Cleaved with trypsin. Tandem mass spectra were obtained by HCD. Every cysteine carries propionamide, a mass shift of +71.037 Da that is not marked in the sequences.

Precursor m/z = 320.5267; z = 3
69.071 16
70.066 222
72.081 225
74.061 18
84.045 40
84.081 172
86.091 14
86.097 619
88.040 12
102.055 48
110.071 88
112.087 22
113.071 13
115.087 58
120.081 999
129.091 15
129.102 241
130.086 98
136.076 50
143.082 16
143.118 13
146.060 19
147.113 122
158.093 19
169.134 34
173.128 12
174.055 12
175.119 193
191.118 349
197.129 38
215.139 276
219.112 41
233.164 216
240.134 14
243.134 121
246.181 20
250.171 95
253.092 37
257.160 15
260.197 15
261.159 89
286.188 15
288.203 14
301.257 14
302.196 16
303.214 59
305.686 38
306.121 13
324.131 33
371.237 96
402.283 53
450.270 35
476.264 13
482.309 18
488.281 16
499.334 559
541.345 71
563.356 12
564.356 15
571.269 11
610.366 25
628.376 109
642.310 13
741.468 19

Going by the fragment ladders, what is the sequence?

Given a precursor m/z of 320.5267 and a charge of 3+, the neutral mass equals 958.558 Da.

The y series goes from the C-terminus, and its starting value is water plus a proton (19.018):
y1 175.119: +156.101 = R
y2 303.214: +128.095 = K
y3 402.283: +99.069 = V
y4 499.334: +97.051 = P
y5 628.376: +129.042 = E
y6 741.468: +113.092 = L/I
From the last y ion to the intact peptide (MH+): 218.10 = a gap that may be A + F (this step gives no order)

Result: (218.10 Da)LEPVKR, incomplete where a mass is shown. Each L may be isoleucine.

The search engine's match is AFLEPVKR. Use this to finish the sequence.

218.10 = AF (calculated 218.106)
The whole peptide comes to 958.560 Da, against 958.558 measured.

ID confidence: confident
Assigned peaks: 70.066 [imm. P], 72.081 [imm. V], 84.045 [imm. E-H2O], 84.081 [imm. K-NH3], 86.097 [imm. L/I], 102.055 [imm. E], 112.087 [imm. R-NH3], 120.081 [imm. F], 158.093 [y1-NH3], 169.134 [int. PV-CO], 175.119 [y1], 191.118 [a2], 197.129 [int. PV], 215.139 [int. LE-CO], 219.112 [b2], 233.164 [int. FL-CO], 243.134 [int. LE], 250.171 [y4++], 261.159 [int. FL], 286.188 [y2-NH3], 303.214 [y2], 305.686 [y5-H2O++], 371.237 [y6++], 402.283 [y3], 482.309 [y4-NH3], 499.334 [y4], 610.366 [y5-H2O], 628.376 [y5], 741.468 [y6]